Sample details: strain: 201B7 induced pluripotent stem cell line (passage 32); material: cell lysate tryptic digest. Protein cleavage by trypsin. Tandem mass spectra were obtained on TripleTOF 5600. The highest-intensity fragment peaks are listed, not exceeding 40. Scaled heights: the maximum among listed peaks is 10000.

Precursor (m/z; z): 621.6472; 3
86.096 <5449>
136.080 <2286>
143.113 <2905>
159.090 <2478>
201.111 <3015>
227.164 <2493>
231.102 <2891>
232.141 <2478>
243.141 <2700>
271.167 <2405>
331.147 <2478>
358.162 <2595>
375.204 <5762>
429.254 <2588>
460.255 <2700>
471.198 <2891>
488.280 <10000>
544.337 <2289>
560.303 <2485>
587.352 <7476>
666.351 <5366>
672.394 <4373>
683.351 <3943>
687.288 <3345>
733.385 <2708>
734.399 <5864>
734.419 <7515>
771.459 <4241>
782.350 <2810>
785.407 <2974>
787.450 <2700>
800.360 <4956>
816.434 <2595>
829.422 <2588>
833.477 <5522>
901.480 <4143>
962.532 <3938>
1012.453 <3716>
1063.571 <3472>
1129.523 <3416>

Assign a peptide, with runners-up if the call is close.
TEAEQQITEVFVLAER (prob. 99%)

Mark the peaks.
488.280 = y4 | 734.419 = y6 | 587.352 = y5 | 375.204 = y3 | 833.477 = y7 | 86.096 = imm. L/I | 962.532 = y8 | 1012.453 = b9-18 | 1063.571 = y9 | 1129.523 = b10 | 687.288 = b6 | 231.102 = b2

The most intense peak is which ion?
m/z 488.280 represents y4, namely the last 4 residues (LAER), charge 1+.

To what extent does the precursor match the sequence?
The calculated value is m/z 621.6547, and the resulting error is -12.0 ppm.

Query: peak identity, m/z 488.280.
m/z 488.280 represents y4, namely the last 4 residues (LAER), charge 1+.